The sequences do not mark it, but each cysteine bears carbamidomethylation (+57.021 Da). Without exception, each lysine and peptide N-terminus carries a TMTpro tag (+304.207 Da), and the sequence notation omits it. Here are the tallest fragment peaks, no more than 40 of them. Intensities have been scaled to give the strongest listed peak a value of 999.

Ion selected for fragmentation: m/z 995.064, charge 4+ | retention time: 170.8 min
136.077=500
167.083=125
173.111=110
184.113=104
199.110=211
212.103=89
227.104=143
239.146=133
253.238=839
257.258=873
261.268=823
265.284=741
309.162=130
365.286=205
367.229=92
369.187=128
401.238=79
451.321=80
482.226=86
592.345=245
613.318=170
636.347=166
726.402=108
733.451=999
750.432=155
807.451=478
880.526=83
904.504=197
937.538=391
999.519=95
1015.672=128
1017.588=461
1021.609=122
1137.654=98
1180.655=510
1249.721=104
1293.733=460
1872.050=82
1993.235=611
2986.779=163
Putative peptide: TVSSAGPLYIPESSVLLSPNPEVVVTVGFPGAGK
Confidence in the match: strong, 90%
Elemental formula: C170[13C]14H296N38[15N]4O54
Calculated mass: 3976.2058 Da
Intensity explained: 44%
Bonds covered: 12 of 33
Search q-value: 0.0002
Labelled peaks:
733.451	y(5)
1180.655	b(9)
136.077	immonium Y
807.451	b(6)
1017.588	b(8)
1293.733	b(10)
937.538	y(7)
904.504	b(7)
613.318	internal PESSVL
750.432	b(5)
227.104	internal PE
1137.654	y(9)
367.229	y(5)++
212.103	internal PN
880.526	y(6)
1872.050	y(16)
451.321	y(1)

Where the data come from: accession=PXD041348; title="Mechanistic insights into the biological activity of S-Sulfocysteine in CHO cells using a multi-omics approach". Sample organism: Cricetulus griseus. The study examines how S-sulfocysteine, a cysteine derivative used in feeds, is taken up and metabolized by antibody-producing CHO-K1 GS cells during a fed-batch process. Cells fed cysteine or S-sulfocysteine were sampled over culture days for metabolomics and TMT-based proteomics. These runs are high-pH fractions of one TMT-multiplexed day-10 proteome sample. Experimental condition: run type: fraction series; strain: CHO-K1 GS; material: cells; extract: tryptic peptides, high pH reversed-phase fraction; fraction: fraction 4. Digested with trypsin. Which instrument? timsTOF Pro.